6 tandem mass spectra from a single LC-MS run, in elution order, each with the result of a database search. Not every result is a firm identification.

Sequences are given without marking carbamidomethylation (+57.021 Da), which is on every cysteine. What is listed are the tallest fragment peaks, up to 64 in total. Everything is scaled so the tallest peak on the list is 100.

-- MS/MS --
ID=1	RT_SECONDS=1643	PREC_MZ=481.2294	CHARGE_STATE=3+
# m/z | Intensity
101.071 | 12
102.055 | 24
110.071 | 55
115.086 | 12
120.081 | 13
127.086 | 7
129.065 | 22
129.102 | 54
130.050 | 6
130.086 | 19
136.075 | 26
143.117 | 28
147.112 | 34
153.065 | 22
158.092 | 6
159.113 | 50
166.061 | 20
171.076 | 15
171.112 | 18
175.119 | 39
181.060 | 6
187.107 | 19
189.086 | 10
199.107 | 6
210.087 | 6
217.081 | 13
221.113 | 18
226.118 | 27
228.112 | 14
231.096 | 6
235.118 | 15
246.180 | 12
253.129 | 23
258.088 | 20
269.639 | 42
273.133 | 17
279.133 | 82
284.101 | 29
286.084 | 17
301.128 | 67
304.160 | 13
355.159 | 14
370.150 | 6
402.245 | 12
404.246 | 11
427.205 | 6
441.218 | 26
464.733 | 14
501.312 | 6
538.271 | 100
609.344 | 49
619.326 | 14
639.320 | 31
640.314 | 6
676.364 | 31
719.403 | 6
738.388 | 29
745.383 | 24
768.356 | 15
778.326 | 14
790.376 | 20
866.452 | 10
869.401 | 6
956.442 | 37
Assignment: no peptide assigned

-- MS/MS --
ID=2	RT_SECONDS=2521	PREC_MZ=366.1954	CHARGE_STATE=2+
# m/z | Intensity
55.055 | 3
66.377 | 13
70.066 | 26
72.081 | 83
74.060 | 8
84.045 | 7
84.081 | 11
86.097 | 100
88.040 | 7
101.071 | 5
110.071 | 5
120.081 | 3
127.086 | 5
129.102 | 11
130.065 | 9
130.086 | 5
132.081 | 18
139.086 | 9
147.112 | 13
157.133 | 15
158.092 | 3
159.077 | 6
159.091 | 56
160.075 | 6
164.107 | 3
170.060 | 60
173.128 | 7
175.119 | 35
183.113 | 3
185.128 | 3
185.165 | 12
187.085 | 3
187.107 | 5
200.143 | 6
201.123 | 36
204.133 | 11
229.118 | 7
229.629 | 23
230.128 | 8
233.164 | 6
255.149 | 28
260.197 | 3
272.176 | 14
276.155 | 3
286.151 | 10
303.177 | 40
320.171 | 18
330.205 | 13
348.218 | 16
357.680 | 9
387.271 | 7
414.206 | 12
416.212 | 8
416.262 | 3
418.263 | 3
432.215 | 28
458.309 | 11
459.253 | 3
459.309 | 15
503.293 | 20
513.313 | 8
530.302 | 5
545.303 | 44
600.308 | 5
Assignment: no peptide assigned

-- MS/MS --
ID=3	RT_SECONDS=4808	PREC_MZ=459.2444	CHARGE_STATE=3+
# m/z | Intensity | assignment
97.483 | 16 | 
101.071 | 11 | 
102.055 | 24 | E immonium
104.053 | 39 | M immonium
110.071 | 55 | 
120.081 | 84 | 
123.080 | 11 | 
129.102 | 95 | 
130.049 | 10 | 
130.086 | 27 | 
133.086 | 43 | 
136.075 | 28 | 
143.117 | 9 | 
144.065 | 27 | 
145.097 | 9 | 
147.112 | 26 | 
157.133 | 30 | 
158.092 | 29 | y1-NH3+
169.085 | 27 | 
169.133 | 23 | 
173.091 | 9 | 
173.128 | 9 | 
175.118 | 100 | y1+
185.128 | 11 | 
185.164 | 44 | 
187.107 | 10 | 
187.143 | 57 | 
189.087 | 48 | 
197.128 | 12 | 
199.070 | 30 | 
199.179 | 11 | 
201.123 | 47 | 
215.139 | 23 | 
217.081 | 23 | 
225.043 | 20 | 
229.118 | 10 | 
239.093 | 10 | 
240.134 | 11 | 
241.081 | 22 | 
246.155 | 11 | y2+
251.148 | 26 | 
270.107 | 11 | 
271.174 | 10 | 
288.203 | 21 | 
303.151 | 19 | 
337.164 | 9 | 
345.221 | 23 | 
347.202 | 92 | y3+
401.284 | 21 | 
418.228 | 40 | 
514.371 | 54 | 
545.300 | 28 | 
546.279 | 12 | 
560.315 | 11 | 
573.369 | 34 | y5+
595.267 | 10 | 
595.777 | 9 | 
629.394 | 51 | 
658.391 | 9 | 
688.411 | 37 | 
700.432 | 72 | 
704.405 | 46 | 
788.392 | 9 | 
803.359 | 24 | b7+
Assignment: VKEEAMDILTAR
Reliability: tentative

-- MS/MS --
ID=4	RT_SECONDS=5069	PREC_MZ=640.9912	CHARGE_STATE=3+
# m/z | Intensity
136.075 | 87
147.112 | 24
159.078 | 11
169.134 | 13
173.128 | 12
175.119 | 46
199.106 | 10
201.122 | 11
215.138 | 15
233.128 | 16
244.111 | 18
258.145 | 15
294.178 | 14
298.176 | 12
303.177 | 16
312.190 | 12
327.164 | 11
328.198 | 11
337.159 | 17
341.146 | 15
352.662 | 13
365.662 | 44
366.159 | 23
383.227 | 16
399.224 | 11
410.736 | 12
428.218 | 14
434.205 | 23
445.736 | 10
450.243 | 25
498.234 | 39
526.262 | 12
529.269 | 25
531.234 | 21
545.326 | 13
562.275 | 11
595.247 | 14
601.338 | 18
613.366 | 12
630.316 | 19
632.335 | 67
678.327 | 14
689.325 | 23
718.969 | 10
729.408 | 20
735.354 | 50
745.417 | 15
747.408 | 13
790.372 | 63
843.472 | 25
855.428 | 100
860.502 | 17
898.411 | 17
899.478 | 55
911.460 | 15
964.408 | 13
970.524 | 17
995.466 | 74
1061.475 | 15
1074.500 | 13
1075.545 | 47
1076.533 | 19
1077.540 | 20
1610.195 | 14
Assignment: none found

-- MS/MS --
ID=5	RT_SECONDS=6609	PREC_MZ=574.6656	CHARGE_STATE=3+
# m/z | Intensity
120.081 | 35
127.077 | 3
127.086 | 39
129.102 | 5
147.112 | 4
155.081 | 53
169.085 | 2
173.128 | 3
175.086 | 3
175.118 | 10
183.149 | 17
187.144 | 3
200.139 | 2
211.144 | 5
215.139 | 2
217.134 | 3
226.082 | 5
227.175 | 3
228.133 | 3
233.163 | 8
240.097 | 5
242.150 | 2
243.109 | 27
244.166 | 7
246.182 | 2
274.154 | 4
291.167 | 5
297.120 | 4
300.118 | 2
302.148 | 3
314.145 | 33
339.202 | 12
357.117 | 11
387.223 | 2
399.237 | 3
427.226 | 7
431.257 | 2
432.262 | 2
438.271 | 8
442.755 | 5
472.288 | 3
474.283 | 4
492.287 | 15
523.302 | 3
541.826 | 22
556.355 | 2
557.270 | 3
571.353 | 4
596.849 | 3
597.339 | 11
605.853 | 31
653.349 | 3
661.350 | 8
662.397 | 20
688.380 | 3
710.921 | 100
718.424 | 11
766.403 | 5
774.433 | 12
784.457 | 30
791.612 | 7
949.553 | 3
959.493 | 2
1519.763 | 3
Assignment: unassigned

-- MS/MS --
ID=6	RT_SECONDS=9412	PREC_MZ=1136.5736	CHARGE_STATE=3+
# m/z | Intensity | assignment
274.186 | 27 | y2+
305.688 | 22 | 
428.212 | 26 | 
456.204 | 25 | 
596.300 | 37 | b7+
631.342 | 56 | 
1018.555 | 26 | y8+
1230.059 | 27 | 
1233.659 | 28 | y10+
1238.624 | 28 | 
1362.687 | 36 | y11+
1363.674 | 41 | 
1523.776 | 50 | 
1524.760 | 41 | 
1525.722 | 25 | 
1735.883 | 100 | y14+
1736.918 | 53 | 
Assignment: GPDLAAAPYSTQNSSVLPLYENTFQELQVVR
Reliability: tentative

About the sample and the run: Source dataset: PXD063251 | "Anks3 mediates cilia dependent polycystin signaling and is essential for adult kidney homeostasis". The sample under study is from Mus musculus. Conditions of this sample: strain: Pkd1 flox/flox; Pax8rtTA; TetOCre; material: primary kidney cell culture; extract: anti-Anks3 immunoprecipitate, 75 kDa gel band. For digestion, trypsin was used. The data come from Q Exactive Plus.